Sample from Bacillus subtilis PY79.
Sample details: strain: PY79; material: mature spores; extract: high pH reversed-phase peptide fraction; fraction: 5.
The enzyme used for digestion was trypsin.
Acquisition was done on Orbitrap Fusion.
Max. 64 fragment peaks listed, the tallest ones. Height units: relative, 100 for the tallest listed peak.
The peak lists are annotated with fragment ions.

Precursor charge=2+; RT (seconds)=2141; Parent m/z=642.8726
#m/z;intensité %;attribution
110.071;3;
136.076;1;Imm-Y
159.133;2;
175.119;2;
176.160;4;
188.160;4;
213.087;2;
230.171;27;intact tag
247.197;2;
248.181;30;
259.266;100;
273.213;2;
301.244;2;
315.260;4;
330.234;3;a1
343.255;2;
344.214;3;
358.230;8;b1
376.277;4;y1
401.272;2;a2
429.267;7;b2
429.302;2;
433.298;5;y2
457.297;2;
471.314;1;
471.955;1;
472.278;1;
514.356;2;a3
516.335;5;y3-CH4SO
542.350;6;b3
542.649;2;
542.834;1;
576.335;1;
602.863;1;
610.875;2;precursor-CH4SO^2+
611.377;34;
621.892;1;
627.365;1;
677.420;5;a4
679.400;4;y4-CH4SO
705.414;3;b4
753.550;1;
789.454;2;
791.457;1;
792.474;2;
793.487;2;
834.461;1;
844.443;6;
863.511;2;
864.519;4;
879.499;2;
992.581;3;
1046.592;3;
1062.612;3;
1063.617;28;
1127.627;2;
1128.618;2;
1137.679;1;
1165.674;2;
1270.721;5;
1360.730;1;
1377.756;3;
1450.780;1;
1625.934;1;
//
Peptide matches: {"(+229.16)-QALYM(+15.99)GK(+229.16)": "highly likely, 90%"}
Modified residues: a TMT 6/10/11-plex tag on the N-terminus, oxidation on M5 and a TMT 6/10/11-plex tag on K7
Elemental formula: C52[13C]8H99N11[15N]2O15S
Mass error: -0.5 ppm
Intensity explained: 23%
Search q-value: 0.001
Protein's organism: Bacillus subtilis
Precursor neutral mass: 1283.731 Da